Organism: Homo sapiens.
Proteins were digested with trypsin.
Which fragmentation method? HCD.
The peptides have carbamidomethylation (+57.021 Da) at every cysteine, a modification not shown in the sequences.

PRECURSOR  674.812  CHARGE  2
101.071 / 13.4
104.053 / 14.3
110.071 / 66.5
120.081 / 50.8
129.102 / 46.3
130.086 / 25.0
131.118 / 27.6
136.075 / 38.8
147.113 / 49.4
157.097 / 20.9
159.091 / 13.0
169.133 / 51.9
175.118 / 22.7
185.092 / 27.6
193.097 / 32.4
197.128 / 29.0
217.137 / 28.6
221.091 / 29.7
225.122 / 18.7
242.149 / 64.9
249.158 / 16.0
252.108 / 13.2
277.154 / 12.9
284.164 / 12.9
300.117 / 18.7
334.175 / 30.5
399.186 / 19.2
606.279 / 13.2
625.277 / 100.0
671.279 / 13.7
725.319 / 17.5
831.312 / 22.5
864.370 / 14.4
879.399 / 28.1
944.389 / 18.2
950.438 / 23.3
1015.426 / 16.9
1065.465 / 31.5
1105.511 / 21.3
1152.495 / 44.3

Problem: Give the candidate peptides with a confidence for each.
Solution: VPSN[Deamidated]ASWEQAMK
Reliability: high
Alternative assignments: none found

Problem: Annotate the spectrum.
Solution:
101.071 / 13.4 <imm(Q)>
104.053 / 14.3 <imm(M)>
110.071 / 66.5 <?>
120.081 / 50.8 <?>
129.102 / 46.3 <y1-H2O>
130.086 / 25.0 <y1-NH3>
131.118 / 27.6 <?>
136.075 / 38.8 <?>
147.113 / 49.4 <y1>
157.097 / 20.9 <int(PS-CO)>
159.091 / 13.0 <imm(W)>
169.133 / 51.9 <a2>
175.118 / 22.7 <?>
185.092 / 27.6 <int(PS)>
193.097 / 32.4 <?>
197.128 / 29.0 <b2>
217.137 / 28.6 <?>
221.091 / 29.7 <?>
225.122 / 18.7 <?>
242.149 / 64.9 <?>
249.158 / 16.0 <?>
252.108 / 13.2 <?>
277.154 / 12.9 <?>
284.164 / 12.9 <?>
300.117 / 18.7 <int(PSN[Deamidated])>
334.175 / 30.5 <?>
399.186 / 19.2 <b4>
606.279 / 13.2 <?>
625.277 / 100.0 <y11++>
671.279 / 13.7 <?>
725.319 / 17.5 <b7-H2O>
831.312 / 22.5 <?>
864.370 / 14.4 <?>
879.399 / 28.1 <y7>
944.389 / 18.2 <?>
950.438 / 23.3 <y8>
1015.426 / 16.9 <?>
1065.465 / 31.5 <y9>
1105.511 / 21.3 <?>
1152.495 / 44.3 <y10>

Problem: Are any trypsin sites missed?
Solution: No, none.